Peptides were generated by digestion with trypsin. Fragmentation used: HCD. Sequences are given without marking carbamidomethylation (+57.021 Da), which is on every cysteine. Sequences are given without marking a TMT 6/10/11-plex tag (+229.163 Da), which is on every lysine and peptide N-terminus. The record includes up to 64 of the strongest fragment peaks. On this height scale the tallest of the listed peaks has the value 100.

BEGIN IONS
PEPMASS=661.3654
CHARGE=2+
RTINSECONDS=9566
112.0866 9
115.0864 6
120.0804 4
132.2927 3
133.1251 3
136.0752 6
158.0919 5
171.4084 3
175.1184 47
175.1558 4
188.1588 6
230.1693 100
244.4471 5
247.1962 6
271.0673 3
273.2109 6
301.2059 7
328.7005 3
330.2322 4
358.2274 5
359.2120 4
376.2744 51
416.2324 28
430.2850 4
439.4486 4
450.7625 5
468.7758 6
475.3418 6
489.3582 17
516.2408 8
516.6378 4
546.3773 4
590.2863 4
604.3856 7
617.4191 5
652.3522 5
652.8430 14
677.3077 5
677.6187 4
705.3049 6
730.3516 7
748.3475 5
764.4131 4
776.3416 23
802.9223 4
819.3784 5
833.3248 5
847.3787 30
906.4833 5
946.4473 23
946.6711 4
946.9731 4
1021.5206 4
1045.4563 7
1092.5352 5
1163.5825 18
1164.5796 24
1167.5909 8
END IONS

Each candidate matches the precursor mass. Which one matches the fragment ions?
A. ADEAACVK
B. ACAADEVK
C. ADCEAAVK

C

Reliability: 99%
Peak labels: {"376.2744": "y1", "475.3418": "y2", "546.3773": "y3", "617.4191": "y4", "906.4833": "y6", "1021.5206": "y7", "301.2059": "b1", "416.2324": "b2", "705.3049": "b4", "776.3416": "b5", "847.3787": "b6", "946.4473": "b7", "273.2109": "a1", "677.3077": "a4", "748.3475": "a5", "819.3784": "a6", "652.3522": "p-18^2", "652.8430": "p-17^2", "230.1693": "whole tag"}